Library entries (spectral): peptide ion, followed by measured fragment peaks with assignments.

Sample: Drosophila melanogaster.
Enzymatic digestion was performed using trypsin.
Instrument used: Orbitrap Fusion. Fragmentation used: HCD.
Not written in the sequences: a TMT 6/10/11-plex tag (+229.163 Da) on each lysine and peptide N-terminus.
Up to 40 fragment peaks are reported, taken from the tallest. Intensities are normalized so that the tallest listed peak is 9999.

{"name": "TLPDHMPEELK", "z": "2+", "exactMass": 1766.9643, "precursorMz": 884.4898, "mz": [173.150, 176.160, 188.160, 230.170, 269.107, 287.192, 303.223, 313.207, 331.218, 350.146, 356.145, 372.281, 376.276, 400.276, 412.129, 416.307, 426.292, 444.302, 453.192, 469.230, 481.187, 489.360, 618.403, 656.382, 687.372, 689.380, 747.446, 765.447, 793.442, 826.489, 843.497, 844.499, 875.485, 896.487, 924.482, 975.539, 1112.598, 1324.679, 1610.849, 1612.855], "int": [358, 515, 328, 4145, 439, 821, 1390, 535, 5537, 1357, 615, 306, 2529, 497, 507, 1745, 743, 4409, 310, 288, 737, 1824, 1310, 5395, 365, 345, 456, 1163, 3374, 322, 305, 9999, 296, 856, 1682, 1938, 1482, 1154, 379, 338], "assignment": ["", "", "", "cleaved tag", "HM internal", "", "a1", "", "b1", "PDH internal", "PEE internal", "", "y1", "", "", "a2", "b2-18", "b2", "", "PEEL internal", "PDHM internal", "y2", "y3", "b4", "", "", "y4", "a5", "b5", "y5-18", "", "y5", "precursor-18^2", "a6", "b6", "y6", "y7", "y9", "", ""]}
Certainty: 99%

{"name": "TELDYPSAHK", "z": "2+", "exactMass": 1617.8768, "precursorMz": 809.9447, "mz": [173.150, 176.160, 188.160, 230.170, 248.181, 287.191, 303.223, 331.218, 376.275, 393.188, 411.198, 432.265, 460.260, 513.334, 545.350, 573.344, 584.372, 613.338, 616.387, 670.361, 671.404, 688.371, 760.917, 768.456, 776.402, 800.940, 823.440, 851.435, 931.520, 948.487, 1035.519, 1046.547, 1078.561, 1088.549, 1106.557, 1159.630, 1243.615, 1460.758, 1461.759, 1463.765], "int": [321, 337, 329, 5248, 388, 322, 718, 1224, 3706, 312, 313, 867, 2939, 3149, 512, 1065, 1158, 438, 508, 345, 705, 9999, 420, 4587, 424, 441, 959, 2732, 3144, 385, 795, 684, 475, 338, 856, 434, 433, 449, 947, 1137], "assignment": ["", "", "", "cleaved tag", "", "", "a1", "b1", "y1", "PSAH internal", "", "a2", "b2", "y2", "a3", "b3", "y3", "", "", "b4-18", "y4", "b4", "", "y5", "", "precursor-18^2", "a5", "b5", "y6", "b6", "b7", "y7", "a8", "b8-18", "b8", "y8", "b9", "", "", ""]}
Certainty: 99%

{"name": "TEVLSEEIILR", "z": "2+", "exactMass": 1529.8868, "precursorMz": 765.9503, "mz": [158.092, 175.119, 176.160, 227.175, 230.170, 271.176, 288.203, 303.223, 331.218, 346.124, 384.260, 401.287, 432.265, 435.742, 459.208, 460.260, 514.371, 531.334, 559.329, 643.414, 672.413, 741.435, 743.938, 756.946, 759.446, 859.489, 870.477, 888.488, 972.573, 989.536, 1017.530, 1071.641, 1130.614, 1200.683, 1243.699, 1301.731, 1355.748, 1372.768, 1373.768, 1375.775], "int": [861, 6765, 703, 727, 5903, 1851, 994, 1348, 2064, 983, 742, 774, 1352, 715, 1029, 5557, 3185, 1181, 4194, 2355, 4011, 1053, 955, 1627, 2043, 2606, 770, 3594, 2923, 1090, 9999, 2797, 4182, 2211, 1295, 2040, 752, 2536, 6155, 4890], "assignment": ["y1-17", "y1", "", "II internal", "cleaved tag", "y2-17", "y2", "a1", "b1", "SEE internal", "y3-17", "y3", "a2", "", "LSEE internal", "b2", "y4", "a3", "b3", "y5", "b4", "b5-18", "", "precursor-18^2", "b5", "y7", "b6-18", "b6", "y8", "a7", "b7", "y9", "b8", "y10", "b9", "", "", "", "", ""]}
Certainty: 99%

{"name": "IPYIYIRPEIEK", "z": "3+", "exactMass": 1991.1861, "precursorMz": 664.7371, "mz": [136.076, 173.150, 227.103, 230.170, 233.128, 249.160, 261.123, 315.259, 343.254, 374.207, 376.275, 395.156, 505.318, 537.270, 574.855, 603.370, 618.402, 631.434, 638.876, 676.386, 695.419, 716.454, 731.486, 776.950, 802.524, 806.456, 817.971, 825.477, 844.498, 879.518, 882.019, 914.510, 917.537, 918.038, 919.041, 983.572, 1292.688, 1491.820, 1492.821, 1494.827], "int": [667, 319, 313, 8080, 517, 350, 949, 4079, 4711, 661, 1811, 360, 1173, 444, 613, 831, 1413, 532, 345, 439, 433, 1288, 309, 527, 394, 443, 402, 9999, 3166, 861, 683, 538, 933, 1820, 2273, 607, 353, 513, 1086, 1147], "assignment": ["imm(Y)", "", "PE internal", "cleaved tag", "PY-28 internal", "", "PY internal", "a1", "b1", "PYI internal", "y1", "", "y2", "PYIY internal", "b7^2", "b3", "y3", "", "y8^2", "", "y9^2", "b4", "", "y10^2", "", "PYIYIR internal", "", "y11^2", "y5", "b5", "", "", "", "", "", "y6-17", "", "", "", ""]}
Certainty: 99%

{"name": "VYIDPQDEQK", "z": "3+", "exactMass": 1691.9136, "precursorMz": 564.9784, "mz": [198.124, 213.087, 217.082, 226.119, 230.170, 243.665, 244.093, 244.157, 245.077, 299.673, 301.243, 324.119, 329.238, 341.145, 376.275, 464.307, 469.742, 478.747, 486.324, 487.262, 487.308, 492.302, 504.334, 577.391, 598.339, 605.386, 615.366, 622.413, 633.377, 648.428, 674.408, 719.411, 720.413, 730.394, 731.373, 748.404, 817.466, 859.436, 876.463, 945.525], "int": [239, 174, 256, 1156, 2127, 186, 204, 263, 226, 209, 763, 569, 1974, 1241, 3271, 359, 266, 281, 230, 214, 1062, 3503, 2458, 507, 189, 1911, 864, 236, 1689, 360, 189, 189, 9999, 252, 190, 2854, 276, 815, 287, 186], "assignment": ["PQ-28 internal", "DP internal", "DE-28 internal", "PQ internal", "cleaved tag", "", "QD internal", "y2-17^2", "DE internal", "", "a1", "", "b1", "DPQ internal", "y1", "a2", "", "y6-17^2", "y2-18", "y6^2", "y2-17", "b2", "y2", "a3", "", "b3", "y3-18", "", "y3", "", "", "", "b4", "y4-18", "y4-17", "y4", "b5", "y5-17", "y5", "b6"]}
Certainty: 99%